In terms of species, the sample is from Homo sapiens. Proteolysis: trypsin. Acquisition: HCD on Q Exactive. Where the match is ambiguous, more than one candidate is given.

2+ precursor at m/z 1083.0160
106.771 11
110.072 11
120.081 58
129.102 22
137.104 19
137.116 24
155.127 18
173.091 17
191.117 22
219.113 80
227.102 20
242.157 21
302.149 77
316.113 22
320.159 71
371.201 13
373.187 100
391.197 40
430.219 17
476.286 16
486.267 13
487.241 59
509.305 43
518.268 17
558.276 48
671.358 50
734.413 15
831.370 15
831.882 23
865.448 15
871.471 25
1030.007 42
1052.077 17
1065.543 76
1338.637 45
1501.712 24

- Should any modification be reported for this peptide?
  Yes, this peptide has carbamidomethylation on C6 and a heavy SILAC label on K21.

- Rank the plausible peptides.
  AFTALC(cam)YSADGHSILAGGMSK(+8) - 0.99

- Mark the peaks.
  {"Imm-H": 110.072, "Imm-F": 120.081, "y1-18": 137.116, "y1": 155.127, "internal TA": 173.091, "a2": 191.117, "b2": 219.113, "y2": 242.157, "b3-18": 302.149, "b3": 320.159, "b4-18": 373.187, "b4": 391.197, "y4": 430.219, "b5-18": 486.267, "y5": 487.241, "y6": 558.276, "y7": 671.358, "y16^2+": 831.370, "y9": 871.471, "y11": 1065.543, "y14": 1338.637, "y15": 1501.712}

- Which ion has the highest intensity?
  The ion b4-18 gives the peak at m/z 373.187; it corresponds to the first 4 residues (AFTA), charge 1+ after loss of water.

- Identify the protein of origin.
  Periodic tryptophan protein 2 homolog (PWP2, Q15269), residues 607 to 627.

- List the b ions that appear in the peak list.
  b2, b3 and b4.

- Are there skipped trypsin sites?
  None present.